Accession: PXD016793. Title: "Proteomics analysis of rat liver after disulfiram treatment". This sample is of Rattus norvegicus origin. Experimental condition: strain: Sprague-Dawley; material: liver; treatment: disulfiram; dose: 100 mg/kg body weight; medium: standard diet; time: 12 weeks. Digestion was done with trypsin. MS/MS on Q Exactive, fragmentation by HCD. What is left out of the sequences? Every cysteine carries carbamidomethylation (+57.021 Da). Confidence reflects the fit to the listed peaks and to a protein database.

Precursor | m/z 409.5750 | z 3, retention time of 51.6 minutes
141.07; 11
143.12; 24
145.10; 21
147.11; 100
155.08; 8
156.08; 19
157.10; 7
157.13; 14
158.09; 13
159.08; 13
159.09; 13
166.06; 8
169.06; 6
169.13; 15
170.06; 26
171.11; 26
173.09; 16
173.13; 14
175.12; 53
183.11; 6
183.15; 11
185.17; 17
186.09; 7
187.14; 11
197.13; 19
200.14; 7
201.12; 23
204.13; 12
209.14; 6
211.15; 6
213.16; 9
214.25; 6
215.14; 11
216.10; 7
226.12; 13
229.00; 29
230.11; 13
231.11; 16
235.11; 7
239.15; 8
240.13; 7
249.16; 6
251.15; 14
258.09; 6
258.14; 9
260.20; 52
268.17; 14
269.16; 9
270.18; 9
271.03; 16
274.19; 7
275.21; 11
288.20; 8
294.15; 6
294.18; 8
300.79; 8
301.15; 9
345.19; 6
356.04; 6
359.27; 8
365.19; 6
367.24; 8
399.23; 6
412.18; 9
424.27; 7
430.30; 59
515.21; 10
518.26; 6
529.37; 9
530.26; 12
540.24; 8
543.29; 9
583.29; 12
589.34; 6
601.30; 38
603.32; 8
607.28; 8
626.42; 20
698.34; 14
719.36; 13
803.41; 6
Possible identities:
  ATQKGDPVAVLK | confident
Modifications: none; Calculated monoisotopic mass: 1225.7030 Da; Error: +0.1 ppm; Share of listed intensity explained: 35%; Backbone bonds with an ion: 8 of 11; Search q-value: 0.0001; Observed mass: 1225.703 Da
Annotation:
mz,ion
147.11,y1
430.30,y4
260.20,y2
601.30,b6
145.10,a2
626.42,y6
173.09,b2
698.34,b7
268.17,int(PVA)
583.29,b6-H2O
301.15,b3
529.37,y5
270.18,int(VAV)
367.24,int(PVAV)
359.27,y3
155.08,b2-H2O